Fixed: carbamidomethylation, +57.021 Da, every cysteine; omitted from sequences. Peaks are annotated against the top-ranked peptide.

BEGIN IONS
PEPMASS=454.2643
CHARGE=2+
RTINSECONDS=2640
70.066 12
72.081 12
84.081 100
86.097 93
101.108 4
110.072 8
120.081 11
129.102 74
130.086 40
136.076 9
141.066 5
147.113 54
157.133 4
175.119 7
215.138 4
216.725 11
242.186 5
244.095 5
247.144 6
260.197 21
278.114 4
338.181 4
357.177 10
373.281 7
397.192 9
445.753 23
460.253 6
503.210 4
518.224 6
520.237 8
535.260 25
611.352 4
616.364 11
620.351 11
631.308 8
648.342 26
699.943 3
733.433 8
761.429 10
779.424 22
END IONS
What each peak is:
m/z 147.113: y1 +K
m/z 260.197: y2 +L
m/z 373.281: y3 +L
m/z 616.364: y5 +NE
m/z 779.424: y6 +Y
m/z 535.260: b4
m/z 648.342: b5 +L
m/z 761.429: b6 +L
m/z 129.102: y1-H2O
m/z 130.086: y1-NH3
m/z 242.186: y2-H2O
m/z 518.224: b4-NH3
m/z 631.308: b5-NH3
m/z 101.108: a1
m/z 445.753: precursor-NH3^2
m/z 244.095: int(NE)
m/z 278.114: int(YN)
m/z 357.177: int(NEL)
m/z 520.237: int(YNEL)
m/z 84.081: K-NH3 immonium
m/z 86.097: L/I immonium
m/z 136.076: Y immonium
Ranked matches: {"KYNELLK": 0.80, "anything else": 0.20}
Observed mass: 906.514 Da

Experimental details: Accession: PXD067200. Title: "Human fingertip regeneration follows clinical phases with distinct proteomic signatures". The sample originates from Homo sapiens. Sample conditions: material: wound fluid; clinical group: fingertip amputation wound; treatment: silicone finger cap. Protein cleavage by trypsin. Instrument: Q Exactive HF.